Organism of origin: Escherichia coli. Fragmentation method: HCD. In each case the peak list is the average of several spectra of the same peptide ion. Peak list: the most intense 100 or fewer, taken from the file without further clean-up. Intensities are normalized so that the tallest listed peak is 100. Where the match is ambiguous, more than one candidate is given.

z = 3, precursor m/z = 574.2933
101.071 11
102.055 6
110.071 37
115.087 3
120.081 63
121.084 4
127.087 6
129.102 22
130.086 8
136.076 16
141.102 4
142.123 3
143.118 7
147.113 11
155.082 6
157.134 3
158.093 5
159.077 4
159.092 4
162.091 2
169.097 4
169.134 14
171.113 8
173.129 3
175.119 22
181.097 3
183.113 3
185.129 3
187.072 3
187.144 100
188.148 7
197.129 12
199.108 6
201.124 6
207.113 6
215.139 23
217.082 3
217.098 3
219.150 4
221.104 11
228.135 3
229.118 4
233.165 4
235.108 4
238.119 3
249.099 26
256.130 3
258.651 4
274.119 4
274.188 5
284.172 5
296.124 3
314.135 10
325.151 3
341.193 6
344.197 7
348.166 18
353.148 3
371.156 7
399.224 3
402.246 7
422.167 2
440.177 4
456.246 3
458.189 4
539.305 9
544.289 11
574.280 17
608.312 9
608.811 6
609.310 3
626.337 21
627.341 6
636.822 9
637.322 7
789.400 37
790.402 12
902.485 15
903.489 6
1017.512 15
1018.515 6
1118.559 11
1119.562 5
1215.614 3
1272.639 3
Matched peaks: 101.07 imm. Q, 110.07 imm. H, 120.08 imm. F, 121.08 imm. F M+1, 127.09 internal GP-CO, 136.08 imm. Y, 155.08 internal GP, 158.09 y1-NH3, 171.11 internal PT-CO, 175.12 y1, 181.10 internal PT-H2O, 187.14 a2, 188.15 a2 M+1, 197.13 b2-H2O, 199.11 internal PT, 201.12 internal DI-CO, 207.11 internal FS-CO, 215.14 b2, 217.08 internal TD, 217.10 internal FS-H2O, 228.14 internal QV, 229.12 internal DI, 235.11 internal FS, 238.12 internal GPT-H2O, 256.13 internal GPT, 274.19 y2, 296.12 internal PTD-H2O, 314.14 internal PTD, 344.20 b3-H2O, 371.16 internal GPTD, 402.25 y3, 539.31 y4, 608.31 y10++, 608.81 y10++ M+1, 609.31 y10++ M+2, 626.34 y5, 627.34 y5 M+1, 636.82 y11++, 637.32 y11++ M+1, 789.40 y6, 790.40 y6 M+1, 902.49 y7, 903.49 y7 M+1, 1017.51 y8, 1018.52 y8 M+1, 1118.56 y9, 1119.56 y9 M+1, 1215.61 y10, 1272.64 y11
Call: TLFSGPTDIYSHQVR
Match probability: 0.99
Share of listed intensity explained: 71% | Bond coverage: 12 of 14 | Protein: Stringent starvation protein A (sspA, P0ACA3) | Protein's organism: Escherichia coli